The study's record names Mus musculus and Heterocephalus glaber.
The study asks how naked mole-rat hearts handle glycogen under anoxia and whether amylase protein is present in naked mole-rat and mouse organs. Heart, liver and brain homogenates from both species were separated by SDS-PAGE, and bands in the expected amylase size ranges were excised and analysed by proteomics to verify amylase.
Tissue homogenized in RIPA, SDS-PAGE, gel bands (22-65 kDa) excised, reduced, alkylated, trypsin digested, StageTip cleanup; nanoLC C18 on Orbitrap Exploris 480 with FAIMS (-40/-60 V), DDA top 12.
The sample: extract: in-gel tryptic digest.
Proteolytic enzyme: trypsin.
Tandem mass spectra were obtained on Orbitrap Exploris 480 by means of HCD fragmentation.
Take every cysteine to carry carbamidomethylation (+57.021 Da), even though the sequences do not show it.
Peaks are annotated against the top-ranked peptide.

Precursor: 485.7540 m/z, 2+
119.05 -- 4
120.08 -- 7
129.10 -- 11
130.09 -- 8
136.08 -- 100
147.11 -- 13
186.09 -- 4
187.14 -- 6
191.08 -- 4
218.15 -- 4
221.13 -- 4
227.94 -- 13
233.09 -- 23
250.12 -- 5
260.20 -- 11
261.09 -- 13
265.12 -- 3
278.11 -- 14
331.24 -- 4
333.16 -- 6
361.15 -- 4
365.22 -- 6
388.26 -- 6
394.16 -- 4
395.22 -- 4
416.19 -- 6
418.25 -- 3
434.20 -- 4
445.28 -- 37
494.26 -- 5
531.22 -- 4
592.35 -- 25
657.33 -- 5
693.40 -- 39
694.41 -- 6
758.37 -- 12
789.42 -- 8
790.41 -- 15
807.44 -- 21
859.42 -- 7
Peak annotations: {"147.11": "y1 +K", "260.20": "y2 +L", "331.24": "y3 +A", "388.26": "y4 +G", "445.28": "y5 +G", "592.35": "y6 +F", "693.40": "y7 +T", "807.44": "y8 +N", "278.11": "b2 +YN", "129.10": "y1-H2O", "130.09": "y1-NH3", "789.42": "y8-H2O", "790.41": "y8-NH3", "395.22": "y8-H2O 2+", "261.09": "b2-NH3", "361.15": "b3-H2O", "250.12": "a2", "186.09": "internal GGA", "333.16": "internal FGGA", "120.08": "imm. F", "136.08": "imm. Y"}
Candidate: YNTFGGALK (prob. 99%)
Molecular formula: C45H67N11O13 | Theoretical neutral mass: 969.4920 Da | Bond coverage: 8 of 8 | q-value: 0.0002 | Neutral mass: 969.493 Da